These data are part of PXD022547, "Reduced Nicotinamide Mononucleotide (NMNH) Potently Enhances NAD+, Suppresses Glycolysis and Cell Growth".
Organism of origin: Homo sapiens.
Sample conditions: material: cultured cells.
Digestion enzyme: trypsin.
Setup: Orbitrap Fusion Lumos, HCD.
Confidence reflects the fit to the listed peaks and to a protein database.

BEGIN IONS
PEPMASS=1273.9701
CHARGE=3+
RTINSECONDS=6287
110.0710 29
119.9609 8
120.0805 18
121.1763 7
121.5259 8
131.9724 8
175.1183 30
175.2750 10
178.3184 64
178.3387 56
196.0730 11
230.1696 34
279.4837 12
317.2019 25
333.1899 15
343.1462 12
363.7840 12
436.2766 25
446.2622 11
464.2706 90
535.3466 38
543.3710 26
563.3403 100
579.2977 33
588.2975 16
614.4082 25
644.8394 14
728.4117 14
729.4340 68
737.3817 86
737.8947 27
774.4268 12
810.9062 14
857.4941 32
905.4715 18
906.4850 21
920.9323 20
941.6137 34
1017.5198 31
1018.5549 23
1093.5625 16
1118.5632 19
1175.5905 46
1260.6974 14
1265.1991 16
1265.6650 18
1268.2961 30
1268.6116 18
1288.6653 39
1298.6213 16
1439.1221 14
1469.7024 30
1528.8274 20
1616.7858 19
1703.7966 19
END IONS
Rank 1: [TMT6plex]-K[Lactyl]LADQC[Carbamidomethyl]TGLQGFLVFHSFGGGTGSGFTSLLMER
ID confidence: 75%
Measured neutral mass: 3818.888 Da
Peak assignments:
110.0710,H immonium
120.0805,F immonium
175.1183,y1
230.1696,tag ion
543.3710,b2
579.2977,b8-H2O^2
588.2975,b8^2
614.4082,b3
644.8394,b9^2
729.4340,b4
737.3817,b11^2
810.9062,b12^2
857.4941,b5
920.9323,y18^2
1017.5198,b6
1093.5625,b17-H2O^2
1118.5632,b7
1175.5905,b8
1268.2961,precursor-NH3^3
1288.6653,b9
1298.6213,y12
1469.7024,y15
1616.7858,y16
1703.7966,y17